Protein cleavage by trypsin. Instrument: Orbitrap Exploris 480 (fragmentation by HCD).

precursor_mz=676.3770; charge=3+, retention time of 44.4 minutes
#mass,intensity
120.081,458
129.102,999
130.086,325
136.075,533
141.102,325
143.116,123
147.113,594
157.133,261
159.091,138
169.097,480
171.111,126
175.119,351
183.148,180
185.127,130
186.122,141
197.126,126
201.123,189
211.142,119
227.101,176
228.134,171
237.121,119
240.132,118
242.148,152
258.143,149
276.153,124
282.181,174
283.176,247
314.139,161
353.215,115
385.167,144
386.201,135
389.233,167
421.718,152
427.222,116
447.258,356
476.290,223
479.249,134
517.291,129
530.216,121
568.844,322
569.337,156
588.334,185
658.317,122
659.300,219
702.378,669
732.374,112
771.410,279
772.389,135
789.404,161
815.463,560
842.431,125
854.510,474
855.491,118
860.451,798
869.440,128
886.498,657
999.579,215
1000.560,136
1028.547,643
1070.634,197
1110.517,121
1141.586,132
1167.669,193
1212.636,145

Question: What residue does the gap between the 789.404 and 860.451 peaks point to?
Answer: The observed gap, 71.047, agrees with the residue mass of alanine (A), 71.037.

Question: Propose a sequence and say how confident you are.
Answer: KLYAPESAPALALNAQIEK
Match probability: 0.99
Next best: none found

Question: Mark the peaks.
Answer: [(147.113, "y1"), (276.153, "y2"), (389.233, "y3"), (517.291, "y4"), (588.334, "y5"), (815.463, "y7"), (886.498, "y8"), (999.579, "y9"), (1070.634, "y10"), (1167.669, "y11"), (476.290, "b4"), (702.378, "b6"), (789.404, "b7"), (860.451, "b8"), (479.249, "b9^2+"), (1028.547, "b10"), (129.102, "y1-H2O"), (130.086, "y1-NH3"), (258.143, "y2-H2O"), (771.410, "b7-H2O"), (772.389, "b7-NH3"), (386.201, "b7-H2O^2+"), (842.431, "b8-H2O"), (421.718, "b8-H2O^2+"), (141.102, "internal AP-CO"), (157.133, "internal AL-CO"), (169.097, "internal AP"), (185.127, "internal AL"), (227.101, "internal PE"), (228.134, "internal LN"), (240.132, "internal APA"), (242.148, "internal QI"), (282.181, "internal PAL"), (353.215, "internal APAL"), (136.075, "Y immonium")]

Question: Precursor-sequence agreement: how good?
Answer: Error in ppm: -0.4 (calculated m/z 676.3772).

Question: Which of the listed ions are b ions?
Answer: b4, b6, b7, b8, b9 and b10.

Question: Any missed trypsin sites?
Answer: 1 found, after K1.